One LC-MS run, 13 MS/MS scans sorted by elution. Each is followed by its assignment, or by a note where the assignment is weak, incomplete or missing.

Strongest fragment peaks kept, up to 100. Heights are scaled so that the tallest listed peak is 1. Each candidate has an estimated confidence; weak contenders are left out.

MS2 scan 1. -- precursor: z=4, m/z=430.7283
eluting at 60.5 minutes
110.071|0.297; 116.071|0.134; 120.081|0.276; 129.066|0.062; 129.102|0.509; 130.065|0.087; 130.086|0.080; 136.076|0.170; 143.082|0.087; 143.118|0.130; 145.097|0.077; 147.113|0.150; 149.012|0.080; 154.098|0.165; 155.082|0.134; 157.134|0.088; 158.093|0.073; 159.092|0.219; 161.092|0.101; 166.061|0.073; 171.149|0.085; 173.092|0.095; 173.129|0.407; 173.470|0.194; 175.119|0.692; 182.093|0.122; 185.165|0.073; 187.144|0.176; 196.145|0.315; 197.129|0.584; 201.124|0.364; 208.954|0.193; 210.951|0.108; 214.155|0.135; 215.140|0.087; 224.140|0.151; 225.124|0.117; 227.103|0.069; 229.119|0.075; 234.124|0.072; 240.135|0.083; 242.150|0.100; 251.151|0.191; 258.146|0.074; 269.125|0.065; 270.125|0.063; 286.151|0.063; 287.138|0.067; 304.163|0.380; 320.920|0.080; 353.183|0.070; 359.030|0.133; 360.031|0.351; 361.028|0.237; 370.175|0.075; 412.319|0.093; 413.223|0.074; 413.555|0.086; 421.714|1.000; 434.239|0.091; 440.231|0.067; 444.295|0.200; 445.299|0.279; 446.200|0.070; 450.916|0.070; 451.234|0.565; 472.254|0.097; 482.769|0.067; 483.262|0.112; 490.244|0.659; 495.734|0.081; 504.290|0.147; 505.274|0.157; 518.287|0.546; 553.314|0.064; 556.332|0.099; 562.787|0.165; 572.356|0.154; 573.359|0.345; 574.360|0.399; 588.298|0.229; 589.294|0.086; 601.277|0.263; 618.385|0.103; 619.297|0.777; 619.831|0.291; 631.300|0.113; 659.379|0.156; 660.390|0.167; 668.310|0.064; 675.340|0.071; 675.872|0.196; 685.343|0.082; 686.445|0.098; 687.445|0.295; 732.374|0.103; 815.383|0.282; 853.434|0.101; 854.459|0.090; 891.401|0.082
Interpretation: QAST(-h2o)LIDRPAPHFER
ID confidence: tentative
Could also be: QAS(-h2o)TLIDRPAPHFER (doubtful)
The doubt is over which residue is modified.
Species: Homo sapiens
Fragment annotation under the best match: 110.071: immonium H; 120.081: immonium F; 158.093: y1-NH3; 175.119: y1; 182.093: b2-H2O; 229.119: y5+++; 269.125: b3-H2O; 286.151: y2-H2O; 287.138: b3; 304.163: y2; 370.175: b4; 413.223: y10+++; 413.555: y10+++ 13C; 434.239: b8++; 440.231: internal-DRPA; 450.916: y11+++; 451.234: y3; 482.769: b9++; 483.262: b5; 505.274: y8++; 518.287: b10++; 562.787: y9++; 588.298: y4; 668.310: y5-NH3; 675.872: y11++; 685.343: y5; 853.434: y7

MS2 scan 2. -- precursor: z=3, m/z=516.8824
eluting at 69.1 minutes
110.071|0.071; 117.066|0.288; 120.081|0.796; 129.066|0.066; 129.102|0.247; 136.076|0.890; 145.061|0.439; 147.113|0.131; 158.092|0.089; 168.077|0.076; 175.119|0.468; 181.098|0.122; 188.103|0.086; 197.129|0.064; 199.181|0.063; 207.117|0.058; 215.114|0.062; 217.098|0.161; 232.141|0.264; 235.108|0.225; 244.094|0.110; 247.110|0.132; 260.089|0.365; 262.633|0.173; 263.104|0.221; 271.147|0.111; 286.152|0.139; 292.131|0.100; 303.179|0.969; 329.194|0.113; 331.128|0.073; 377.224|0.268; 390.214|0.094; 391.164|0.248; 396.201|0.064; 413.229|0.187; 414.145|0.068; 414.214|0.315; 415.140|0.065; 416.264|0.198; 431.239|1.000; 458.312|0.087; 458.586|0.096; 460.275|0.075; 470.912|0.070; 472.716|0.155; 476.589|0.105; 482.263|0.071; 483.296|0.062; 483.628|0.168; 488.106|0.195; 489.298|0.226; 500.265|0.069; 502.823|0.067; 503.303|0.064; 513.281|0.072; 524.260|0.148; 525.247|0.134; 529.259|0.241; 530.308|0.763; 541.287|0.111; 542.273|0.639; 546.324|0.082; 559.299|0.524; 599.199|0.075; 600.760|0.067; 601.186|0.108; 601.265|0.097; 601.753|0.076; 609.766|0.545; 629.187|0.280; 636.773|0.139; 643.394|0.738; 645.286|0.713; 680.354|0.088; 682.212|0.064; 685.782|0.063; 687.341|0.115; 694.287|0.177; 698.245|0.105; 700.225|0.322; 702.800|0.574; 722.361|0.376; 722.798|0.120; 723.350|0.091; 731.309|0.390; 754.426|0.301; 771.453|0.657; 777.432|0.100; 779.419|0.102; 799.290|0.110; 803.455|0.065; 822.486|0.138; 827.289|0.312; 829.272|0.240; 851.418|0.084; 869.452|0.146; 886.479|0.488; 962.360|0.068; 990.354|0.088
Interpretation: SGDAC(cm)IAEYQQAGR + a sodium ion in place of a proton (+21.982 Da) (site open)
ID confidence: fairly confident
Could also be: nothing close
Species: Escherichia coli
Fragment annotation: 117.066: a2; 129.066: internal-AG; 136.076: immonium Y; 145.061: b2; 158.092: y1-NH3; 175.119: y1; 215.114: y2-NH3; 232.141: y2; 244.094: internal-GDA; 260.089: b3; 286.152: y3-NH3; 292.131: internal-YQ; 303.179: y3; 331.128: b4; 413.229: y4-H2O; 414.214: y4-NH3; 431.239: y4; 472.716: y8++; 529.259: y9++; 542.273: y5-NH3; 559.299: y5; 600.760: y10-H2O++; 601.265: y10-H2O++ 13C; 609.766: y10++; 636.773: y11-NH3++; 645.286: y11++; 694.287: y12-NH3++; 702.800: y12++; 722.361: y6; 722.798: y13-NH3++; 731.309: y13++; 799.290: a8; 827.289: b8; 962.360: a9; 990.354: b9

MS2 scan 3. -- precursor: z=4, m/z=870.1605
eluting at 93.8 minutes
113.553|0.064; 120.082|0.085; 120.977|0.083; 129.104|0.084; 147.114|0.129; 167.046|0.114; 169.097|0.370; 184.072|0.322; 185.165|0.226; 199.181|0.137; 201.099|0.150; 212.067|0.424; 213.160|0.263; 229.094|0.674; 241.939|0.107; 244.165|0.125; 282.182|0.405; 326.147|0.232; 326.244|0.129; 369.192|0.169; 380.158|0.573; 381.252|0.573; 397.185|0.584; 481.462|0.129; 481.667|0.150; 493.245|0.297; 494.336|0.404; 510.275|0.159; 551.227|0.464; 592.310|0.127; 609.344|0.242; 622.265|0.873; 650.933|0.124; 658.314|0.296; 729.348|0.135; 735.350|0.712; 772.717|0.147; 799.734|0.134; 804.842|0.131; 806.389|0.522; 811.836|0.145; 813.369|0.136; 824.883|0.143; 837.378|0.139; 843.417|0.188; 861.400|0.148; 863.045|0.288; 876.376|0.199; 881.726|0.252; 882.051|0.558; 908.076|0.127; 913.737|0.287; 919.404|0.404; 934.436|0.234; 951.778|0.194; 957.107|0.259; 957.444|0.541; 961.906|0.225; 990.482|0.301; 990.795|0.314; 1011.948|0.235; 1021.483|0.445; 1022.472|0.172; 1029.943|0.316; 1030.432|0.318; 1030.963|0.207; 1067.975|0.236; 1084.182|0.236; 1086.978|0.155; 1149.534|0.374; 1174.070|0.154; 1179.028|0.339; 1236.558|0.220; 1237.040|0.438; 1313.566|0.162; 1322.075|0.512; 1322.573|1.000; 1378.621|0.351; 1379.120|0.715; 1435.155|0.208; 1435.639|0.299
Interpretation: NNPAIVIIGNN(deam)GQIHYDHQNDGASQALASC(cm)QR
ID confidence: tentative
Could also be: NNPAIVIIGNNGQIHYDHQN(deam)DGASQALASC(cm)QR (tentative); NNPAIVIIGN(deam)NGQIHYDHQNDGASQALASC(cm)QR (doubtful)
The doubt is over which residue is modified.
Species: Homo sapiens
Fragment annotation under the best match: 169.097: internal-PA; 185.165: internal-IV-CO; 201.099: a2; 212.067: b2-NH3; 213.160: internal-IV; 229.094: b2; 282.182: internal-PAI; 326.147: b3; 326.244: internal-IVI; 369.192: a4; 380.158: b4-NH3; 381.252: internal-PAIV; 397.185: b4; 493.245: b5-NH3; 494.336: internal-PAIVI; 510.275: b5; 551.227: y4; 592.310: b6-NH3; 609.344: b6; 622.265: y5; 735.350: y6; 806.389: y7; 813.369: y15-H2O++; 881.726: y24+++; 919.404: y25+++; 934.436: y8; 957.107: y26+++; 957.444: y26+++ 13C; 1021.483: y9; 1029.943: y18++; 1149.534: y11; 1179.028: y21++; 1236.558: y22++; 1313.566: y24-NH3++; 1322.075: y24++; 1322.573: y24++ 13C; 1378.621: y13; 1435.155: y26++

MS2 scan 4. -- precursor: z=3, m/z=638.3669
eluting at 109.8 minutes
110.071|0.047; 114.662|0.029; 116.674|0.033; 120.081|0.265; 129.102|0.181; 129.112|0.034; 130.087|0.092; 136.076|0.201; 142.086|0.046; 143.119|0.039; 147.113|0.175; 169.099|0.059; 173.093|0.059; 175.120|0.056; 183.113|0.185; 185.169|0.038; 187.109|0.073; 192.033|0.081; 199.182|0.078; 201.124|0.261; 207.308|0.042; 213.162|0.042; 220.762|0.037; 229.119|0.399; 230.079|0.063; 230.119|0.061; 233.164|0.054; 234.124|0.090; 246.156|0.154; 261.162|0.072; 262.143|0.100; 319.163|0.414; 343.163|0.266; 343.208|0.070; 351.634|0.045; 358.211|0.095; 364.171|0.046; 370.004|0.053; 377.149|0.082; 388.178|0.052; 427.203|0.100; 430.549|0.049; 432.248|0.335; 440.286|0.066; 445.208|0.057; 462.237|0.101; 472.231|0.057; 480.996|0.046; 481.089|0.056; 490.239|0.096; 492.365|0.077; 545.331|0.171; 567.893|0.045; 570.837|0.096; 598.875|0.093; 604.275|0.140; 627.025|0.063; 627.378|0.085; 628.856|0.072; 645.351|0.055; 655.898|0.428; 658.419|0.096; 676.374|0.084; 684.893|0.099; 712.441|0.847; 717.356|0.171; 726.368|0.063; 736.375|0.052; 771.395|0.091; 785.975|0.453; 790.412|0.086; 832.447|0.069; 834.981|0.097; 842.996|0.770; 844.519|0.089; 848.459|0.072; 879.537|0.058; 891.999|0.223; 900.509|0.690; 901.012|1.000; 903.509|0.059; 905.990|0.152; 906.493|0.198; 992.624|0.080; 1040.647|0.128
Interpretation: LDNFINRPVK(cm)LIIGDK
ID confidence: leaning
Could also be: nothing close
Fragment annotation: 120.081: immonium F; 129.102: y1-H2O; 130.087: y1-NH3; 147.113: y1; 201.124: a2; 229.119: b2; 230.079: internal-DN; 261.162: internal-FI; 262.143: y2; 319.163: y3; 343.163: b3; 377.149: internal-DNF; 432.248: y4; 462.237: a4; 490.239: b4; 545.331: y5; 598.875: y10++; 655.898: y11++; 658.419: y6; 676.374: b11-NH3++; 684.893: b11++; 712.441: y12++; 717.356: b6; 785.975: y13++; 842.996: y14++; 844.519: y7; 891.999: y15-NH3++; 900.509: y15++; 901.012: y15++ 13C; 1040.647: y9

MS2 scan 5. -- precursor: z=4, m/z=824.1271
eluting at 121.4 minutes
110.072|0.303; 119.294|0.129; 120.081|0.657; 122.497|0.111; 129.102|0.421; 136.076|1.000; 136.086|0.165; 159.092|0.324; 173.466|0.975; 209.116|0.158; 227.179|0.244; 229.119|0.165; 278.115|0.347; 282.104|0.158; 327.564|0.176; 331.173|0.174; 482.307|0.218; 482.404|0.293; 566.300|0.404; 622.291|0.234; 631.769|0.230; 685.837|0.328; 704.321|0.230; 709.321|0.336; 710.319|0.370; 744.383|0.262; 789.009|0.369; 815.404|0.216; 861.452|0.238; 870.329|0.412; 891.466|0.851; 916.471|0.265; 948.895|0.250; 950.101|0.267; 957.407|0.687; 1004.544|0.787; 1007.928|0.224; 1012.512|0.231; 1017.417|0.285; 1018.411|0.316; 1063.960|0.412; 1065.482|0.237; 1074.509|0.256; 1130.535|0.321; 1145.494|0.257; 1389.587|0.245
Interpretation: LDSLHPDLIYNVSWNHN(deam)GSLFC(cm)SAC(cm)KDK
ID confidence: leaning
Could also be: nothing close
Fragment annotation: 110.072: immonium H; 120.081: immonium F; 129.102: y1-H2O; 136.076: immonium Y; 159.092: immonium W; 227.179: internal-LI; 229.119: b2; 278.115: internal-YN; 566.300: b5; 622.291: y5; 709.321: y6; 870.329: y7; 891.466: b8; 948.895: y16-NH3++; 957.407: y16++; 1004.544: b9; 1017.417: y8; 1063.960: y18++; 1130.535: b20-NH3++; 1145.494: y19++; 1389.587: y12

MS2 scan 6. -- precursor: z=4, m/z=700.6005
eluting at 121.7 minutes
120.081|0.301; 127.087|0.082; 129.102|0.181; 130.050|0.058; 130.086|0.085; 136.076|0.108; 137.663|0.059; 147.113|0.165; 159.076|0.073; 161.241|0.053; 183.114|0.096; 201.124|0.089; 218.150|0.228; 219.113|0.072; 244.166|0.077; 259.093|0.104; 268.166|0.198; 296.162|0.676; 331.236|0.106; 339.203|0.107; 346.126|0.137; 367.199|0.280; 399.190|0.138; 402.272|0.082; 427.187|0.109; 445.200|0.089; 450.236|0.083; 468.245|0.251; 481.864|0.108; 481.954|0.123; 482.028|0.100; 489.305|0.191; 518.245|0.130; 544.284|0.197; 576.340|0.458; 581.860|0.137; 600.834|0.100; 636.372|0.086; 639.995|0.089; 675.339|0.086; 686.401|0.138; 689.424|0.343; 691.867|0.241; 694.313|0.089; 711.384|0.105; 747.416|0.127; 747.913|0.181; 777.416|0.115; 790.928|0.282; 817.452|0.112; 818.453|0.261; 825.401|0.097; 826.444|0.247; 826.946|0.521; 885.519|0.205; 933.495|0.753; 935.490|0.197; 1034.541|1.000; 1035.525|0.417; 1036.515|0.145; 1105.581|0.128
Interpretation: ETDVVNFDDIASSEN(deam)LLHLTANRPK
ID confidence: fairly confident
Could also be: nothing close
Modifications: deamidation on N15 | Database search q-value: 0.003 | Species: Homo sapiens
Fragment annotation: 120.081: immonium F; 129.102: y1-H2O; 130.086: y1-NH3; 147.113: y1; 244.166: y2; 346.126: b3; 427.187: b4-H2O; 445.200: b4; 581.860: y10++; 686.401: y6; 747.416: y13++; 747.913: y13++ 13C; 790.928: y14++; 817.452: y15-H2O++; 826.444: y15++

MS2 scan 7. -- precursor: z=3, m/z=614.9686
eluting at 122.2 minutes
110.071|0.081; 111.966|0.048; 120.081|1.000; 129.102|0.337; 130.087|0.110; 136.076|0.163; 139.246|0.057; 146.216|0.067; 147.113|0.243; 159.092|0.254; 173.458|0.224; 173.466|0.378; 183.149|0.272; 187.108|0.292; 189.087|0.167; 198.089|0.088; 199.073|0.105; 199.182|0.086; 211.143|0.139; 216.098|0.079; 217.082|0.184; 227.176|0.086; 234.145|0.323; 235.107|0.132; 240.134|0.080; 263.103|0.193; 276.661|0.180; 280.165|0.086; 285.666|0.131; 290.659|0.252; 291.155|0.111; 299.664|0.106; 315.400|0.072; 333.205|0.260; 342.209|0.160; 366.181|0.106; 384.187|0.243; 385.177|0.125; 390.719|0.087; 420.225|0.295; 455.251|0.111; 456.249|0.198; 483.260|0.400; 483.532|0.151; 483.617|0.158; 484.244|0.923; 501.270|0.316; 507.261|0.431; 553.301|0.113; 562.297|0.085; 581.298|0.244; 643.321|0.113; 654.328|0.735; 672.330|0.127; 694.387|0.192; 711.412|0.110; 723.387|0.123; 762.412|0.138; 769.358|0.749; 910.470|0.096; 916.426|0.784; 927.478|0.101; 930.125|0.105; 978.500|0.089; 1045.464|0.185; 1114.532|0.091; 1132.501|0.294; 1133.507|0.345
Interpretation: QSK(cm)VPLSEFDFSWSK
ID confidence: leaning
Could also be: nothing close
Fragment annotation: 120.081: immonium F; 129.102: y1-H2O; 130.087: y1-NH3; 147.113: y1; 159.092: immonium W; 183.149: internal-PL-CO; 189.087: internal-SE-CO; 198.089: b2-H2O; 199.073: b2-NH3; 211.143: internal-PL; 216.098: b2; 217.082: internal-SE; 234.145: y2; 235.107: internal-FS; 263.103: internal-FD; 290.659: b5-H2O++; 291.155: b5-NH3++; 299.664: b5++; 384.187: b3-H2O; 385.177: y6++; 390.719: b7-H2O++; 420.225: y3; 483.260: b4-H2O; 484.244: b4-NH3; 501.270: b4; 507.261: y4; 581.298: b5-NH3; 654.328: y5; 694.387: b6-NH3; 711.412: b6; 769.358: y6; 916.426: y7; 927.478: b8; 1045.464: y8; 1132.501: y9; 1133.507: y9 13C

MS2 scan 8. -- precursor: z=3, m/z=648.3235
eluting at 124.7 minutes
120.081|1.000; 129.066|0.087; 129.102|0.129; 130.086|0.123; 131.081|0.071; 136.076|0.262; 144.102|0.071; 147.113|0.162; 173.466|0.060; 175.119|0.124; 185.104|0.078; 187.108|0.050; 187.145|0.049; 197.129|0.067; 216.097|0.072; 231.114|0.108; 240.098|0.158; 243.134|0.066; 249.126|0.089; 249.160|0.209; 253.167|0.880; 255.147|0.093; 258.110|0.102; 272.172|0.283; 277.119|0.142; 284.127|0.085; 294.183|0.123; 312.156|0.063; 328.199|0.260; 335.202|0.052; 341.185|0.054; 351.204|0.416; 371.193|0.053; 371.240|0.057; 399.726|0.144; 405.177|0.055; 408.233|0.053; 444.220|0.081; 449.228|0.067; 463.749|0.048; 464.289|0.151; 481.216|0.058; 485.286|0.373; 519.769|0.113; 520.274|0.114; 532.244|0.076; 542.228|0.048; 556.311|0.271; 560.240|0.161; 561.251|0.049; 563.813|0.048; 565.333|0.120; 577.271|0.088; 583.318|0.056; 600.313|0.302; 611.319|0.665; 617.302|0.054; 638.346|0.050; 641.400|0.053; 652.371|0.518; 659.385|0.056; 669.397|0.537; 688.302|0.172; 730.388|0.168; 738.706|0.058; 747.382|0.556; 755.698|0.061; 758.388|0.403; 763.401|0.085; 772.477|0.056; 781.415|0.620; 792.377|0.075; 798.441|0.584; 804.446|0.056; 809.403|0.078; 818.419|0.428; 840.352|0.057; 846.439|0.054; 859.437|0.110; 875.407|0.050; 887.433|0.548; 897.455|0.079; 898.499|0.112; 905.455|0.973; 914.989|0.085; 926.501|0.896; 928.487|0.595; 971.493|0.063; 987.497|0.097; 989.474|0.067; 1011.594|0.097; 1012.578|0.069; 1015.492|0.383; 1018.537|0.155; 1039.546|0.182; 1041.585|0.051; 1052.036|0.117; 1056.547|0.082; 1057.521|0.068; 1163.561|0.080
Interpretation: unknown

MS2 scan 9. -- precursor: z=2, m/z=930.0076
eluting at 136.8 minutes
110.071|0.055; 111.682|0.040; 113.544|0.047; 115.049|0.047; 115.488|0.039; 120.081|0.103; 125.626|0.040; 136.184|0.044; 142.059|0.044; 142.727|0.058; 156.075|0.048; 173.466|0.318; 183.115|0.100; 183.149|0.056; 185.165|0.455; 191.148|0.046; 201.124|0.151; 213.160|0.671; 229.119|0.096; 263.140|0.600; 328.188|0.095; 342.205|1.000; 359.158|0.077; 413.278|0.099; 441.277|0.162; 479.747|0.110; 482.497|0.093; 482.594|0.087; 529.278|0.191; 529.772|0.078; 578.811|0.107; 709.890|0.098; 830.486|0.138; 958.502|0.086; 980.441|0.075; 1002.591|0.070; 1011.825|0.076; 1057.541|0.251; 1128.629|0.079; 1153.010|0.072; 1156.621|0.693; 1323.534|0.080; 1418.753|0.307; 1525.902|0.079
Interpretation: (fo)-LSVISSNTLRGRSPTSR
ID confidence: doubtful
Could also be: nothing close
Fragment annotation: 201.124: a2; 229.119: b2; 328.188: b3; 413.278: a4; 441.277: b4; 529.278: y5-H2O; 578.811: b11++; 709.890: y13++; 1156.621: b11; 1418.753: y13

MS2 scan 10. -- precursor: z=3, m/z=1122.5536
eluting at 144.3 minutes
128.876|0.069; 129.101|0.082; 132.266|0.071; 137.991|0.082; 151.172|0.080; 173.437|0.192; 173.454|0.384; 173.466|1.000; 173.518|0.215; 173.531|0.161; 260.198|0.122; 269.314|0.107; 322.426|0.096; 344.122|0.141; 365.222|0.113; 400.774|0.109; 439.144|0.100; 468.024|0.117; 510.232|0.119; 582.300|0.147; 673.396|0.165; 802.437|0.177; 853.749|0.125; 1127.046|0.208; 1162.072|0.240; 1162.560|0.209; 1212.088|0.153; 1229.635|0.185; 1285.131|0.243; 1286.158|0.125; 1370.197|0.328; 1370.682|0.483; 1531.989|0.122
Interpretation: LAGGNDVGIFVAGIQEGTSAEQEGLQEGDQILK, carrying a sodium ion in place of a proton (+21.982 Da) at an undetermined site
ID confidence: tentative
Could also be: nothing close
Fragment annotation: 260.198: y2; 344.122: internal-GGND; 510.232: b6-H2O; 673.396: y6; 802.437: y7; 1162.072: y22++; 1229.635: y11; 1285.131: y24++; 1370.197: y26++

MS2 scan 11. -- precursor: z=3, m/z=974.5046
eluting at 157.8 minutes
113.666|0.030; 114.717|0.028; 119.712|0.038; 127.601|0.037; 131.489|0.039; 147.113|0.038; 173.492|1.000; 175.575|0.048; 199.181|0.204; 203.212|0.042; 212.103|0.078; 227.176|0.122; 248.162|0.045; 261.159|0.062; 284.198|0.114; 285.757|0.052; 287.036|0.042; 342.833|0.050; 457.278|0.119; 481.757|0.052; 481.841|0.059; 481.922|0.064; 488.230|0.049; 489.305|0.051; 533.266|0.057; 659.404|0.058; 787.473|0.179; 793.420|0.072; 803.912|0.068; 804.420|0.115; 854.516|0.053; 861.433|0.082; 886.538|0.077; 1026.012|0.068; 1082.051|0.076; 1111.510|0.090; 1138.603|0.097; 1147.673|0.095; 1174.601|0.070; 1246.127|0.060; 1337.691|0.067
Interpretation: LLGFGSALLDNVDPNPENFVGAGIIQTK and a sodium ion in place of a proton (+21.982 Da), position not fixed by the fragments
ID confidence: tentative
Could also be: nothing close
Fragment annotation: 147.113: y1; 199.181: a2; 227.176: b2; 248.162: y2; 284.198: b3; 489.305: y4; 659.404: y6; 787.473: y8; 803.912: y15++; 804.420: y15++ 13C; 854.516: b9-H2O; 861.433: y16++; 886.538: y9; 1082.051: y20++; 1246.127: y24++

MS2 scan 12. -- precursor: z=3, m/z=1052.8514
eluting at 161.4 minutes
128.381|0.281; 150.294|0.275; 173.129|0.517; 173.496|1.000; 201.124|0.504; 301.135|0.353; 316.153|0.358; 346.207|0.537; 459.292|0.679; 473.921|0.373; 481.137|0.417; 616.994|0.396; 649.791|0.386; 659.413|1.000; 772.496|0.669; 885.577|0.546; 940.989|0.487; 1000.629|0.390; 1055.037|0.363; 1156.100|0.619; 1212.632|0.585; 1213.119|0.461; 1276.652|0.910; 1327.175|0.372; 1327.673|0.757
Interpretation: LSDSTTGADSLLDISSEADQQDLLSLLQAK plus a sodium ion in place of a proton (+21.982 Da), site not determined
ID confidence: tentative
Could also be: nothing close
Fragment annotation: 173.129: a2; 201.124: b2; 316.153: b3; 346.207: y3; 459.292: y4; 659.413: y6; 772.496: y7; 885.577: y8; 940.989: y17++; 1000.629: y9; 1055.037: y19++; 1212.632: y22++; 1276.652: y24++; 1327.175: y25++; 1327.673: y25++ 13C

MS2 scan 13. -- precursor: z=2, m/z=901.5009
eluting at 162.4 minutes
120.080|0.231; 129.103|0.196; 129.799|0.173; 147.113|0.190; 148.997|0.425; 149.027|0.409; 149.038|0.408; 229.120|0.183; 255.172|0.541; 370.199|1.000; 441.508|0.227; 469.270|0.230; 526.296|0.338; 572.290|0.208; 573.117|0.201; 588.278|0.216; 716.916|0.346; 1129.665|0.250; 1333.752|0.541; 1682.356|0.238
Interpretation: (fo)-ILDVGFEEELKQIIK
ID confidence: doubtful
Could also be: nothing close
Fragment annotation: 120.080: immonium F; 129.103: y1-H2O; 147.113: y1; 229.120: internal-LD; 255.172: b2; 370.199: b3; 469.270: b4; 526.296: b5; 716.916: y12++; 1129.665: y9; 1333.752: y11

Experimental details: Species of origin: Homo sapiens. Sample details: material: immortalized podocytes, streptavidin pulldown; treatment: BioID bait Cdc42; genotype: wild type. Enzyme used for proteolysis: trypsin. The mass spectrometer was Orbitrap Fusion.